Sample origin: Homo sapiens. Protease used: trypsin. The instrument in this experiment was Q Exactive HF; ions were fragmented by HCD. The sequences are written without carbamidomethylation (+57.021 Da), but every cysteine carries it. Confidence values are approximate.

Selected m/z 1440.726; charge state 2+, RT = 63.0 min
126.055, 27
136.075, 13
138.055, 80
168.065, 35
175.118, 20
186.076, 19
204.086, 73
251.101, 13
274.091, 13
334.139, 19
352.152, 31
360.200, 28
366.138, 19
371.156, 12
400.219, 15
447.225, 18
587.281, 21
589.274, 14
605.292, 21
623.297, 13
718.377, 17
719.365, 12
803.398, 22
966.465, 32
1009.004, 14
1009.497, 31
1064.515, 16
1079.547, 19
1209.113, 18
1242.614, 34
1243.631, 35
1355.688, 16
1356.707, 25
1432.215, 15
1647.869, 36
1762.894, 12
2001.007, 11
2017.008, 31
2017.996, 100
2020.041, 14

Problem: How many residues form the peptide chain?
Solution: It contains 25 residues.

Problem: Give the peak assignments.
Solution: y1 (175.118); y3 (360.200); y5 (589.274); y7 (803.398); y8 (966.465); y9 (1079.547); y10 (1242.614); y11 (1355.688); y17 (2017.008); y17++ (1009.004); b2 (251.101); b3 (352.152); b6 (623.297); y18-NH3++ (1064.515); b3-H2O (334.139); b4-H2O (447.225); b6-H2O (605.292); b7-H2O (718.377); prec-NH3++ (1432.215); int(PGTD) (371.156); int(TGLQ) (400.219); immonium Y (136.075); y17++ isotope (1009.497)

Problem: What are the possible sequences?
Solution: SYTITGLQPGTDYKIYLYTLNDNAR 99%

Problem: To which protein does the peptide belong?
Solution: Fibronectin (FN1, P02751), residues 1958 to 1982.

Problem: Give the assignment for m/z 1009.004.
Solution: m/z 1009.004 is identified as y17++, representing the last 17 residues (PGTDYKIYLYTLNDNAR), charge 2+.

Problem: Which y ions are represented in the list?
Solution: y1, y3, y5, y7, y8, y9, y10, y11 and y17.